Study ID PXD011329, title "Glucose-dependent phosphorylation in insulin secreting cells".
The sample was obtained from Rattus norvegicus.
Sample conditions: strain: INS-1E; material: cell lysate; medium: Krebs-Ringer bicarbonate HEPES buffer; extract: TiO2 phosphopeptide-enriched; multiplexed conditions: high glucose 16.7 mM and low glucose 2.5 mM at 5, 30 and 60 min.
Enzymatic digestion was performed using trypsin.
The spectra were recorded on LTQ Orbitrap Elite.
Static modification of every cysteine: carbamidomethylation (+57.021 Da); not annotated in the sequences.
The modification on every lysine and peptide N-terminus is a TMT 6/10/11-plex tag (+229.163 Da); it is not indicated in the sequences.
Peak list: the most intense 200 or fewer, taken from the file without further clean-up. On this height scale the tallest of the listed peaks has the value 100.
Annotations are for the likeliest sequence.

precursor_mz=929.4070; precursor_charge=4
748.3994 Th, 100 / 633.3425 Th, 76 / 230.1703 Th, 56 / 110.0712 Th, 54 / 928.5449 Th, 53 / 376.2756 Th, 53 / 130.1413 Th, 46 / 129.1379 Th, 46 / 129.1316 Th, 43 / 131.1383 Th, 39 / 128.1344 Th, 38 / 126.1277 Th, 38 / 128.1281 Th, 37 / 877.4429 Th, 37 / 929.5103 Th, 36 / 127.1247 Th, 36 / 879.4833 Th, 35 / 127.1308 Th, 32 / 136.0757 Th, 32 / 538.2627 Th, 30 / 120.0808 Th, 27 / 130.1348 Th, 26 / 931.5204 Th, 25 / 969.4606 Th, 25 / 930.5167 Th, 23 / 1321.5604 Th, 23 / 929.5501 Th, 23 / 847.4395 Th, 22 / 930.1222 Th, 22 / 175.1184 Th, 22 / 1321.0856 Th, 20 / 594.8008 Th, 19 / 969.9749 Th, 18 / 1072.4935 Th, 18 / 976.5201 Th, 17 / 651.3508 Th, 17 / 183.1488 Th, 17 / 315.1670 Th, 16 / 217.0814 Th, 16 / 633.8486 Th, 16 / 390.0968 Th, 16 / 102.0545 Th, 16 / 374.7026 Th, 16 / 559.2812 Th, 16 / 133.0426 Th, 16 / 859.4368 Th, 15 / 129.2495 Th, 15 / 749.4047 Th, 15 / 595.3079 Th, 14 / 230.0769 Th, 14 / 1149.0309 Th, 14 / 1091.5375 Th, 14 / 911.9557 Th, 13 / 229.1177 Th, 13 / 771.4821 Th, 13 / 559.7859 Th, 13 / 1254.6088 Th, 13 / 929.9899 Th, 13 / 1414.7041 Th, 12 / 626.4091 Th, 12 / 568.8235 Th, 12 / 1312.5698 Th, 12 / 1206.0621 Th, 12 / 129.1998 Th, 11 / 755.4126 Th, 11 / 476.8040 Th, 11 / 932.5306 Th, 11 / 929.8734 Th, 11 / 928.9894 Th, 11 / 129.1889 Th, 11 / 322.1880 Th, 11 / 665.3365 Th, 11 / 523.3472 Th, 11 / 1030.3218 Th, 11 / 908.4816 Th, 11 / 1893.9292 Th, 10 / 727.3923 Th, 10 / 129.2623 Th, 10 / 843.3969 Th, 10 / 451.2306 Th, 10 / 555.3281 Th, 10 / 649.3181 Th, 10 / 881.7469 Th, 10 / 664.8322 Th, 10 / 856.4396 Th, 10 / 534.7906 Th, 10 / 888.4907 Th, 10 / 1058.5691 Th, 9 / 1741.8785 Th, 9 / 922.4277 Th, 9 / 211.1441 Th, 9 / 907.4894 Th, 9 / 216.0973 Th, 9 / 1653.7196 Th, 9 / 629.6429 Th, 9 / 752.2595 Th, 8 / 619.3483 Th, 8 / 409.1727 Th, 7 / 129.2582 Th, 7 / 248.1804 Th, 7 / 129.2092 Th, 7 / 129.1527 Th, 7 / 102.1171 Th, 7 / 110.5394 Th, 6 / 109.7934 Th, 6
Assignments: y1 175.1184 | y2 322.1880 | y3 451.2306 | y4 538.2627 | y5 651.3508 | y6 748.3994 | y6^2 374.7026 | y7 877.4429 | y8 976.5201 | y9 1091.5375 | b6^2 568.8235 | b7^2 633.3425 | y7-H2O 859.4368 | b12-H3PO4^2 911.9557 | b13-H3PO4^2 969.4606 | imm. E 102.0545 | imm. F 120.0808 | intact tag 230.1703 | reporter ion 126.1277 | reporter ion 127.1247 | reporter ion 127.1308 | reporter ion 128.1281 | reporter ion 128.1344 | reporter ion 129.1316 | reporter ion 129.1379 | reporter ion 130.1348 | reporter ion 130.1413 | reporter ion 131.1383 | b7^2 13C 633.8486 | y6 13C 749.4047
Putative peptide: FGEESKEPFS[+79.9663]DEDEDDNDDVEPISEFR (98%)
Chemical formula: C150[13C]8H231N34[15N]2O65P
Matched intensity: 45%
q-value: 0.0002
Source protein: Methylosome subunit pICln (Clns1a, Q04753)
Taxon: Rattus norvegicus
Precursor neutral mass: 3713.599 Da
Order taken from the database: F1-K6, P8-D18